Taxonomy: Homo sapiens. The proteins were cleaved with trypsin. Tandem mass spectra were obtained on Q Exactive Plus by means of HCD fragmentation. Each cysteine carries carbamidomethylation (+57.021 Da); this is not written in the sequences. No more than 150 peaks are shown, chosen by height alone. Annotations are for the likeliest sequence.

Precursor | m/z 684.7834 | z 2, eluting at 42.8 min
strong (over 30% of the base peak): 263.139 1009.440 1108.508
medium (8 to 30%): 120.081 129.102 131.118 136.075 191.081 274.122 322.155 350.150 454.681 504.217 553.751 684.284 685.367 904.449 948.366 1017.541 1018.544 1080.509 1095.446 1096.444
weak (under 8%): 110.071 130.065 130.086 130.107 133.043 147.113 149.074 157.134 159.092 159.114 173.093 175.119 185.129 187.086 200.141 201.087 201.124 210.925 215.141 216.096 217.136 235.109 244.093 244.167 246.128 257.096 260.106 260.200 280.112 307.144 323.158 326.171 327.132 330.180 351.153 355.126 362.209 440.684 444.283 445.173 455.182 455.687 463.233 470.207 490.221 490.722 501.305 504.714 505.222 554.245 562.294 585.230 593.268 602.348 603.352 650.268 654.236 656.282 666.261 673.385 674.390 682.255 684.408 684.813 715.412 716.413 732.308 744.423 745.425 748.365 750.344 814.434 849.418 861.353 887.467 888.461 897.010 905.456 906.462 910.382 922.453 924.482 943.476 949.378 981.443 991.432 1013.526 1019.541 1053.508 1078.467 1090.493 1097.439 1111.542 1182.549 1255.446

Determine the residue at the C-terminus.
Residue: lysine (K).

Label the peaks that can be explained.
y(1)	147.113
y(2)	307.144
y(3)	470.207
y(4)	585.230
y(5)	732.308
y(6)	861.353
y(7)	948.366
y(8)	1095.446
b(2)	274.122
y(1)-H2O	129.102
y(1)-NH3	130.086
a(2)	246.128
Imm-F	120.081
Imm-C(cam)	133.043
Imm-Y	136.075
y(1)-H2O M+1	130.107
y(8) M+1	1096.444
y(8) M+2	1097.439

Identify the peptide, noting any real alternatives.
LCFSEFDYCK
P(correct): 0.99

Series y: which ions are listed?
y1, y2, y3, y4, y5, y6, y7 and y8.

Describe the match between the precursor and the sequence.
The theoretical value, m/z 684.7836, yields a relative error of -0.3 ppm.